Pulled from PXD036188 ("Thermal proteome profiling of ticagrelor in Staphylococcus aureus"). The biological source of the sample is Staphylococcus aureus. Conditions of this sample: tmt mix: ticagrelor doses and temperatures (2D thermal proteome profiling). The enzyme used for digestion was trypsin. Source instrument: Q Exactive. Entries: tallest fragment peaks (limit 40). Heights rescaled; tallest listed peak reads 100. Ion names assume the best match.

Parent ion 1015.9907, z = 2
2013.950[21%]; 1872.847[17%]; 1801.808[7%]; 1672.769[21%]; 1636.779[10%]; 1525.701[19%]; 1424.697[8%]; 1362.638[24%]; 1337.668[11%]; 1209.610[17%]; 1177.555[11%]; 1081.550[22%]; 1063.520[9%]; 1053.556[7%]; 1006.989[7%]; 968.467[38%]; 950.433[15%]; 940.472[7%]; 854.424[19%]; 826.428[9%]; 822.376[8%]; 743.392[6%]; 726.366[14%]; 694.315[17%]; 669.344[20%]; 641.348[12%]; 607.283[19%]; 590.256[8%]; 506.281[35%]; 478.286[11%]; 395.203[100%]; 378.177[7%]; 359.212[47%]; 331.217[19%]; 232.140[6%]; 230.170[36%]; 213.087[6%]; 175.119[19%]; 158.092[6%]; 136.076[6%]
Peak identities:
175.119	y1 +R
232.140	y2 +G
395.203	y3 +Y
607.283	y5 +PD
694.315	y6 +S
822.376	y7 +Q
950.433	y8 +Q
1063.520	y9 +I
1177.555	y10 +N
1362.638	y12 +GQ
1525.701	y13 +Y
1672.769	y14 +F
359.212	b1 +[TMT6plex]-E
506.281	b2 +F
669.344	b3 +Y
726.366	b4 +G
854.424	b5 +Q
968.467	b6 +N
1081.550	b7 +I
1209.610	b8 +Q
1337.668	b9 +Q
1424.697	b10 +S
1636.779	b12 +PD
158.092	y1-NH3
378.177	y3-NH3
590.256	y5-NH3
331.217	a1
478.286	a2
641.348	a3
826.428	a5
940.472	a6
1053.556	a7
1006.989	prec-H2O++
213.087	int(PD)
136.076	imm. Y
230.170	cleaved tag
First choice: [TMT6plex]-EFYGQNIQQSPDYGR (confidence 99%)
Calculated monoisotopic mass: 2029.9697 Da
Precursor error: -1.4 ppm
Explained intensity: 93%
Cleavages seen: 13 of 14
Neutral mass: 2029.967 Da
Order taken from the database: P11-D12